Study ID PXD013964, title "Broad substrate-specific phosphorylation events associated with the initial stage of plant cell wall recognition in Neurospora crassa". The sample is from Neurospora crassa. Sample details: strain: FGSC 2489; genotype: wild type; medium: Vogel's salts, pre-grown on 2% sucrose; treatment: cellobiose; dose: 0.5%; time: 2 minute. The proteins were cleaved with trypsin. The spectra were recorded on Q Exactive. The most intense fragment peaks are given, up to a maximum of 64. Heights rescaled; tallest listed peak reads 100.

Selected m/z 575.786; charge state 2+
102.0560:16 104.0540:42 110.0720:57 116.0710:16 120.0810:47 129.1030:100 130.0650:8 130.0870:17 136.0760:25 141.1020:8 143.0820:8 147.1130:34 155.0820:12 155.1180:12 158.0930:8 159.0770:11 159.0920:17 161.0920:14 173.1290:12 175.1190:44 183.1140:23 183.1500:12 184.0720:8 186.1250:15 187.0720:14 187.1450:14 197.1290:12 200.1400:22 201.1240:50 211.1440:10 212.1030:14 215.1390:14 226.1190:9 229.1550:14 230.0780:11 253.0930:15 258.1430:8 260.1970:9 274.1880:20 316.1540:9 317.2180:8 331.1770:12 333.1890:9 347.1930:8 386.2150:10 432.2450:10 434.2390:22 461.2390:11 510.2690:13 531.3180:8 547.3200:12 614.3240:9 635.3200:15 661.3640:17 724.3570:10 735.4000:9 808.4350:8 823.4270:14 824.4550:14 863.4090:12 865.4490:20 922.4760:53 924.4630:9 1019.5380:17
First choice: MPGGFNITSAR
How sure: 0.99
Mods: none | Chemical formula: C49H79N15O15S | Monoisotopic mass: 1149.5601 Da | Share of listed intensity explained: 29% | Bonds covered: 9 of 10 | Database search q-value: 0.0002 | Taxon: Neurospora crassa | Neutral mass: 1149.557 Da | Stretches of unproven order: S9-A10
Fragment matches:
102.0560 16 ?
104.0540 42 M immonium
110.0720 57 ?
116.0710 16 ?
120.0810 47 F immonium
129.1030 100 ?
130.0650 8 ?
130.0870 17 ?
136.0760 25 ?
141.1020 8 ?
143.0820 8 ?
147.1130 34 ?
155.0820 12 ?
155.1180 12 ?
158.0930 8 y1-NH3
159.0770 11 ?
159.0920 17 ?
161.0920 14 ?
173.1290 12 ?
175.1190 44 y1
183.1140 23 ?
183.1500 12 ?
184.0720 8 ?
186.1250 15 ?
187.0720 14 ?
187.1450 14 ?
197.1290 12 ?
200.1400 22 ?
201.1240 50 ?
211.1440 10 ?
212.1030 14 int(PGG)
215.1390 14 ?
226.1190 9 ?
229.1550 14 ?
230.0780 11 ?
253.0930 15 ?
258.1430 8 ?
260.1970 9 ?
274.1880 20 ?
316.1540 9 ?
317.2180 8 ?
331.1770 12 ?
333.1890 9 y3
347.1930 8 ?
386.2150 10 ?
432.2450 10 ?
434.2390 22 y4
461.2390 11 ?
510.2690 13 y10 2+
531.3180 8 ?
547.3200 12 y5
614.3240 9 ?
635.3200 15 ?
661.3640 17 y6
724.3570 10 ?
735.4000 9 ?
808.4350 8 y7
823.4270 14 ?
824.4550 14 ?
863.4090 12 ?
865.4490 20 y8
922.4760 53 y9
924.4630 9 ?
1019.5380 17 y10